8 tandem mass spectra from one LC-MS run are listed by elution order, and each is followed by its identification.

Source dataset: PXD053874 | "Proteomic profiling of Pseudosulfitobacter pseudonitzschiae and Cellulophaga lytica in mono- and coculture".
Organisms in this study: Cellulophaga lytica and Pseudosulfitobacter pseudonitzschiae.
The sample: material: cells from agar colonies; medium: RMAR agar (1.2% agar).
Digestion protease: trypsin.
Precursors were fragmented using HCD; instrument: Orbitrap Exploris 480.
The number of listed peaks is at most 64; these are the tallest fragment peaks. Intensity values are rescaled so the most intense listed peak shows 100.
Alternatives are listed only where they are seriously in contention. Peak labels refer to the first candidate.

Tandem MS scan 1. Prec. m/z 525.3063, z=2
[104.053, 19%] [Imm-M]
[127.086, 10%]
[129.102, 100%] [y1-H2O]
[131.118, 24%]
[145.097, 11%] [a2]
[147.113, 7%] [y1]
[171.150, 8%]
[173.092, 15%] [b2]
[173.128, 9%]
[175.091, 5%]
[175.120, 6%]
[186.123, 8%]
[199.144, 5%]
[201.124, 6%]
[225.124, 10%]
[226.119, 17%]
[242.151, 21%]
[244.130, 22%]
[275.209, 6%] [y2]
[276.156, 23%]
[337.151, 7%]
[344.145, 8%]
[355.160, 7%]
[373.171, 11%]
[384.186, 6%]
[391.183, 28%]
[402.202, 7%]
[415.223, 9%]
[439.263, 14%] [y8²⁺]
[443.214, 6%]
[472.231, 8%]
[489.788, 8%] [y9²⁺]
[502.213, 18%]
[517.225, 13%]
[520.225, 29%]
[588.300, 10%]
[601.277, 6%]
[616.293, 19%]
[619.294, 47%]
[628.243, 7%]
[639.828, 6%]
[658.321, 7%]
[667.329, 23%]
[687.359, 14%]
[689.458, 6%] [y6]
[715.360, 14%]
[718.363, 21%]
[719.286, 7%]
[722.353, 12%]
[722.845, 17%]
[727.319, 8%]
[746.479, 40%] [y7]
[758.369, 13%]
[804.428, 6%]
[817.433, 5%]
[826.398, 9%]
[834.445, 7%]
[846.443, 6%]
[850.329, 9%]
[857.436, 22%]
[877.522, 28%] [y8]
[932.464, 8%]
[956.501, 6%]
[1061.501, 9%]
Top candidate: ATMGSTIIKK
Confidence: 99%
Other possibilities: none found
Modifications: none
Theoretical neutral mass: 1048.5951 Da
Protein: UDP-3-O-acylglucosamine N-acyltransferase (lpxD, F0RCQ4)
Organism: Cellulophaga lytica
Measured neutral mass: 1048.598 Da

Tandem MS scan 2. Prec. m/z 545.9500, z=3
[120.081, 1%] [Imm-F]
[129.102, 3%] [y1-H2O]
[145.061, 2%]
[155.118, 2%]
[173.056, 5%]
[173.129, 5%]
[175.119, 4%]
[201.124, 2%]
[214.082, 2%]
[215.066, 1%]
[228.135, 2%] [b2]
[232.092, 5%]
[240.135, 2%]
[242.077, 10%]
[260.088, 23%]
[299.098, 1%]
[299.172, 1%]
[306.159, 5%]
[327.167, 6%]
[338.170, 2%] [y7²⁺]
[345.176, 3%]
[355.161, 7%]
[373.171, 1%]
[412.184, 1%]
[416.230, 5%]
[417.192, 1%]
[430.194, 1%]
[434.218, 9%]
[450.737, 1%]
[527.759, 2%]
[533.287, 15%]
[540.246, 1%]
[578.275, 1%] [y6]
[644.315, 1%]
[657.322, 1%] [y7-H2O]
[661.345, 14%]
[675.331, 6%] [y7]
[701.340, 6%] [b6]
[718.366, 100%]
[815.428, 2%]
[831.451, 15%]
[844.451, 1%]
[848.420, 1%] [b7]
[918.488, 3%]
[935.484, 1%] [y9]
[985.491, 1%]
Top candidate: VQEESKFIPGTDGTK
Confidence: 90%
Other possibilities: none found
Modifications: none
Theoretical neutral mass: 1634.8152 Da
Protein: Tryptophan--tRNA ligase (Celly_1422, F0RHY5)
Organism: Cellulophaga lytica
Measured neutral mass: 1634.828 Da
Looks chimeric with: DGSIGQVQMR (2+), giving 173.056 [b2], 175.119 [y1], 260.088 [b3], 306.159 [y2], 373.171 [b4], 430.194 [b5], 434.218 [y3], 533.287 [y4], 661.345 [y5], 718.366 [y6], 831.451 [y7], 918.488 [y8]

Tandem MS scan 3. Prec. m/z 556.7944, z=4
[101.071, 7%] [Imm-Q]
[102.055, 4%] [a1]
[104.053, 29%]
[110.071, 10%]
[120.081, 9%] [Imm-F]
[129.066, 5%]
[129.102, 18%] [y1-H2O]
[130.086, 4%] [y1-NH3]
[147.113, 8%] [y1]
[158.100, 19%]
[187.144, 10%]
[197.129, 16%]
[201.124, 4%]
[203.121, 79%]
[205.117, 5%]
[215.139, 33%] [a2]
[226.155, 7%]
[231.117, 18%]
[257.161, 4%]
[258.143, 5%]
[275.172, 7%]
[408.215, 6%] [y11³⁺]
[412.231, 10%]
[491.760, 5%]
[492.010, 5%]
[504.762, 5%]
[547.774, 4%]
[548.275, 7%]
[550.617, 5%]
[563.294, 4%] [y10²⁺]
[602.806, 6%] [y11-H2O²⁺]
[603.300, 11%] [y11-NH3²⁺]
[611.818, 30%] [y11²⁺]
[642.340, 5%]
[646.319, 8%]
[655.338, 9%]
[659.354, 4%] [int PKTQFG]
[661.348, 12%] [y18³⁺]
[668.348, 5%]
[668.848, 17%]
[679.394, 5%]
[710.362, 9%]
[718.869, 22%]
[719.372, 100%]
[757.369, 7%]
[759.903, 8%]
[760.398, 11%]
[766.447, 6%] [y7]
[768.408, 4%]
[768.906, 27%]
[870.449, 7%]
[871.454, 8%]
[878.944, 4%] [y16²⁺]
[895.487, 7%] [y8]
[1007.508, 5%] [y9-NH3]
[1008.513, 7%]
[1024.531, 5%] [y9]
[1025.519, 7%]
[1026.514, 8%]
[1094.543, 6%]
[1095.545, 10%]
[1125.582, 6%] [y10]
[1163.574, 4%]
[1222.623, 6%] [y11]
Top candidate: EIPKTQFGTPTEESGKYALK
Confidence: 90%
Other possibilities: none found
Modifications: none
Theoretical neutral mass: 2223.1423 Da
Protein: 4-hydroxythreonine-4-phosphate dehydrogenase (Celly_1271, F0RGS0)
Organism: Cellulophaga lytica
Measured neutral mass: 2223.148 Da
Looks chimeric with: MVTLQSHLDMVHQK (3+), giving 231.117 [b2], 275.172 [y2], 412.231 [y3], 642.340 [y5], 757.369 [y6], 870.449 [y7], 1094.543 [y9]

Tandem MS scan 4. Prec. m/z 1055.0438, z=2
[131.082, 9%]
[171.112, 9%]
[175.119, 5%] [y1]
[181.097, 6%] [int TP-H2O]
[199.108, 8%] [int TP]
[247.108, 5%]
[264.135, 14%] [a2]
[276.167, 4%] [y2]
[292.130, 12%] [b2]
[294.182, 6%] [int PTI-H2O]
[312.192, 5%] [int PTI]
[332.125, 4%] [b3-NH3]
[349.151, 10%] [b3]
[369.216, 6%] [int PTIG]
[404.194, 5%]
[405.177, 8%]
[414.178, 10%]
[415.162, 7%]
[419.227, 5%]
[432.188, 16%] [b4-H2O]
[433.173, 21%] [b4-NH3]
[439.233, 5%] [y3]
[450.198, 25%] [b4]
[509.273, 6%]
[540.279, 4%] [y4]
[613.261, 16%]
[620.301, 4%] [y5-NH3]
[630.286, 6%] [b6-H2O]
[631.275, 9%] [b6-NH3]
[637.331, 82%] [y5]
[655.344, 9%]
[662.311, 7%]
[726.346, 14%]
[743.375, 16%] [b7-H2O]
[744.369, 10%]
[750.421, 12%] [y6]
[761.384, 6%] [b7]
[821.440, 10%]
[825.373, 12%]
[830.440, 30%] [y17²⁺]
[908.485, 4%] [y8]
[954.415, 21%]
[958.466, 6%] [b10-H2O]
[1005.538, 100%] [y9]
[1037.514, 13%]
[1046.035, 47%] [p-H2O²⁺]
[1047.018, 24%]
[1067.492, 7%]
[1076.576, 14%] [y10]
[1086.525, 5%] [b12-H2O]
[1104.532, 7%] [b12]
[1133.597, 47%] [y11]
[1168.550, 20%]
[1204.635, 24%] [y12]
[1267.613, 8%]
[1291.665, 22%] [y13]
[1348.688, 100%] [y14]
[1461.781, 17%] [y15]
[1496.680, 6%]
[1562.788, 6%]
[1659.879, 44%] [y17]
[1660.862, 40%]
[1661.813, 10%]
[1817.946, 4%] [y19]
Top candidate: QYGTPTIGSAGAPSALPTYTR
Confidence: 90%
Other possibilities: none found
Modifications: none
Theoretical neutral mass: 2108.0538 Da
Protein: Collagen triple helix repeat-containing protein (Celly_0516, F0RA22)
Organism: Cellulophaga lytica
Measured neutral mass: 2108.073 Da
Looks chimeric with: GILGGSENDVTIEYNESNAK (2+), giving 171.112 [b2], 419.227 [y4], 662.311 [y6], 825.373 [y7], 954.415 [y8], 1168.550 [y10], 1267.613 [y11], 1496.680 [y13]

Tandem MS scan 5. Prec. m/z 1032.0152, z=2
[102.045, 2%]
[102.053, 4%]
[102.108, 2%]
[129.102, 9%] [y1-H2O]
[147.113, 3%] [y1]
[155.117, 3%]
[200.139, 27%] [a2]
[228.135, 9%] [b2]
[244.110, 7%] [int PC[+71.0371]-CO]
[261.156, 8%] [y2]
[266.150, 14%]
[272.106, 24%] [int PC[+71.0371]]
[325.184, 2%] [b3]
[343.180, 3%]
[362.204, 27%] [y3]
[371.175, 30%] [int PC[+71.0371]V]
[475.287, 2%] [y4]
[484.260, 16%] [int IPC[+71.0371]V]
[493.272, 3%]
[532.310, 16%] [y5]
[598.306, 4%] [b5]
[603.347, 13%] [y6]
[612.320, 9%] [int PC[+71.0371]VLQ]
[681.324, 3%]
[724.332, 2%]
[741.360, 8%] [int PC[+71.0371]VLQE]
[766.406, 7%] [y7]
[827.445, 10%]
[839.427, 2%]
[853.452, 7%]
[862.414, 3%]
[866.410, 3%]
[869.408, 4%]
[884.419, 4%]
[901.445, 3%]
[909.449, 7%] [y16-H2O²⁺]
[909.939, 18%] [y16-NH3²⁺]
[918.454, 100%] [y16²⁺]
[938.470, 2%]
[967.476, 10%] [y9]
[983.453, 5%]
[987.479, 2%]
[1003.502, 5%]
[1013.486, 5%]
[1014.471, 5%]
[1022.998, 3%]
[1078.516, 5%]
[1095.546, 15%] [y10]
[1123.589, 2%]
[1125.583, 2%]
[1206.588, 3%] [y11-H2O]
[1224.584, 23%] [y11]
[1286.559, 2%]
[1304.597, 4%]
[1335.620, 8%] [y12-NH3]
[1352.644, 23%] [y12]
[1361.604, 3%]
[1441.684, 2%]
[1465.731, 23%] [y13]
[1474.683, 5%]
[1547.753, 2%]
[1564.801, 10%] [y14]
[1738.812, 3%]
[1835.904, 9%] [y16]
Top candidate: NIPC[+71.0371]VLQEQNSYAGITNK
Confidence: 90%
Other possibilities: none found
Protein: UDP-N-acetylglucosamine--N-acetylmuramyl-(pentapeptide) pyrophosphoryl-undecaprenol N-acetylglucosamine transferase (murG, F0RDT3)
Organism: Cellulophaga lytica
Measured neutral mass: 2062.016 Da

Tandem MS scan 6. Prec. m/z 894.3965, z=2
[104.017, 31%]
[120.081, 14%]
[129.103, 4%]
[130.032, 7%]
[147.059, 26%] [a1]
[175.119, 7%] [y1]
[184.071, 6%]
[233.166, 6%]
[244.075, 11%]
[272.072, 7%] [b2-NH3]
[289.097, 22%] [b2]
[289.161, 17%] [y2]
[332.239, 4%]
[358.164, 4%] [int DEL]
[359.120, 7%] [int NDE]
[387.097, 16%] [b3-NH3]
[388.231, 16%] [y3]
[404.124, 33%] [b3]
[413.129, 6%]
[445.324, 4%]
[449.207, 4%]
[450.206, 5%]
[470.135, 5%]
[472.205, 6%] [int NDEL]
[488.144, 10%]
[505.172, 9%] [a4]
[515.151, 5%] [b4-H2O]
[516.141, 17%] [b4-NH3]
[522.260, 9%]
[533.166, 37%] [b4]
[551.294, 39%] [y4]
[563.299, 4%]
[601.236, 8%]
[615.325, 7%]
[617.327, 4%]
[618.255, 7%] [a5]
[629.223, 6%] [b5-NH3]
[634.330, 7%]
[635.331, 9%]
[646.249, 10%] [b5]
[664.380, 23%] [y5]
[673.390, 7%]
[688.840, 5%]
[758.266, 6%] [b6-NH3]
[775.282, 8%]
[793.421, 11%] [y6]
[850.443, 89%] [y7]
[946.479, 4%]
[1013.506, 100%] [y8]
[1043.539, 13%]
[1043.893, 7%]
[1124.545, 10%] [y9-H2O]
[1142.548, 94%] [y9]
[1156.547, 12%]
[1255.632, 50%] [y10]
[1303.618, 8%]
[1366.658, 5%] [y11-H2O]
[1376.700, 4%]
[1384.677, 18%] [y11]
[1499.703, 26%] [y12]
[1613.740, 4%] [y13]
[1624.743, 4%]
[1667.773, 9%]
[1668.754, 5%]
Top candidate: C[+71.0371]NDELEYGEIYVNR
Confidence: 90%
Other possibilities: none found
Protein: Lactaldehyde dehydrogenase (Celly_0411, F0RIC0)
Organism: Cellulophaga lytica
Measured neutral mass: 1786.778 Da

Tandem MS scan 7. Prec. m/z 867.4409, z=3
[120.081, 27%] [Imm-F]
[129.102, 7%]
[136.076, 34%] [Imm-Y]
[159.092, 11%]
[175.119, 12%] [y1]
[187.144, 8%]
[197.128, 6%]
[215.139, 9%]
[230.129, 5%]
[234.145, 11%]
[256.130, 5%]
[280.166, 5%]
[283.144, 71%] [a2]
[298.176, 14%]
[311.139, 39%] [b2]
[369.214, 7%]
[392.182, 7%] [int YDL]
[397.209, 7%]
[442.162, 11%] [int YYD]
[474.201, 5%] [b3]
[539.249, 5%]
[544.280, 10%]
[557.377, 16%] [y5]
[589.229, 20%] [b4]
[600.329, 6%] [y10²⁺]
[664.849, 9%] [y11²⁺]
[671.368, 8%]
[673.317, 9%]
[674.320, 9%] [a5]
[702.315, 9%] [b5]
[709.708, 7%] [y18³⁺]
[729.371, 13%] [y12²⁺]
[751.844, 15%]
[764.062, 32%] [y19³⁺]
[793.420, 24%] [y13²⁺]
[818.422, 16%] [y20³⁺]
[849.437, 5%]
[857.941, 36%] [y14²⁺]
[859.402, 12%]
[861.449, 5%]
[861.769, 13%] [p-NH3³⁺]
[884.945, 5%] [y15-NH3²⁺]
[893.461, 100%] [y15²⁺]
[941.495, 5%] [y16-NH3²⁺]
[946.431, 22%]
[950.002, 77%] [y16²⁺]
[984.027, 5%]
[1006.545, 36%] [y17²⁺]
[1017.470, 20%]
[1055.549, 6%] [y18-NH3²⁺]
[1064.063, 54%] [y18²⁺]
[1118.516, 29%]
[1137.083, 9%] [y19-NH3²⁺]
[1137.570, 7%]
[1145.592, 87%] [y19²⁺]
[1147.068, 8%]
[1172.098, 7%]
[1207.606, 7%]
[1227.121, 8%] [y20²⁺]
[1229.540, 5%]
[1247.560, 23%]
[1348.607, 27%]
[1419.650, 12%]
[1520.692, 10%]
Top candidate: FYYDLLAEKEEQNREDVALVR
Confidence: 99%
Other possibilities: none found
Modifications: none
Theoretical neutral mass: 2599.2918 Da
Protein: oxoglutarate dehydrogenase (succinyl-transferring) (Celly_1820, F0RC09)
Organism: Cellulophaga lytica
Measured neutral mass: 2599.301 Da
Looks chimeric with: LTTATETASWEFYSK (2+), giving 215.139 [b2], 234.145 [y2], 397.209 [y3], 544.280 [y4], 673.317 [y5], 859.402 [y6], 946.431 [y7], 1017.470 [y8], 1118.516 [y9], 1247.560 [y10], 1348.607 [y11], 1419.650 [y12], 1520.692 [y13]

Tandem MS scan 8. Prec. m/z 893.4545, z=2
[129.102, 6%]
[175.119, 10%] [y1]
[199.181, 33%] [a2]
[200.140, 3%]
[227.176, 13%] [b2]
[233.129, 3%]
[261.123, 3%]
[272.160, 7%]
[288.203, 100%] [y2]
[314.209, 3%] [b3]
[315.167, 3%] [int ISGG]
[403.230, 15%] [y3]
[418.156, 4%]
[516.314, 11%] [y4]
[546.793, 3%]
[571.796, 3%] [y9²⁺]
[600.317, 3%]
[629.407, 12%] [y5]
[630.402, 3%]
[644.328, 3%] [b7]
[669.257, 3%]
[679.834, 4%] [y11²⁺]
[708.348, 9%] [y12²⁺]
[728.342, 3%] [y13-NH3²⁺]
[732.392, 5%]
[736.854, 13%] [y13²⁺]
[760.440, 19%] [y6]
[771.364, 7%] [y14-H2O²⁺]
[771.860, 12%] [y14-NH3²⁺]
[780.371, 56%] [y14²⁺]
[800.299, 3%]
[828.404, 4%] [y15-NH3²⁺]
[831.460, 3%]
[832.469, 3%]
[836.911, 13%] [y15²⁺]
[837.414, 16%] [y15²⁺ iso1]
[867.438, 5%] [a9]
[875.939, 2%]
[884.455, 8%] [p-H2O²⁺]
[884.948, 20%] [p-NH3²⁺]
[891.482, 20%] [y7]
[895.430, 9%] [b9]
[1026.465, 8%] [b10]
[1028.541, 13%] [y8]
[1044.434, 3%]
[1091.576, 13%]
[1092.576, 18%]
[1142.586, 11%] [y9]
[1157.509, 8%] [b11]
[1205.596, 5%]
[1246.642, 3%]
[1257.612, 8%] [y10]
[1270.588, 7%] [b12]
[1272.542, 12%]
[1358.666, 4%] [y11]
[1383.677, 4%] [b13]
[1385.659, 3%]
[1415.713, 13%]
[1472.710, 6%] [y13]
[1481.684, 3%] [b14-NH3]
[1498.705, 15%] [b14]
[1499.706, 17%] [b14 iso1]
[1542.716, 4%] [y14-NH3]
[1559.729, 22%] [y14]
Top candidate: IISGGTDNHMMLIDLR
Confidence: 99%
Other possibilities: none found
Modifications: none
Theoretical neutral mass: 1784.8913 Da
Protein: Serine hydroxymethyltransferase (glyA, F0R9X8)
Organism: Cellulophaga lytica
Measured neutral mass: 1784.894 Da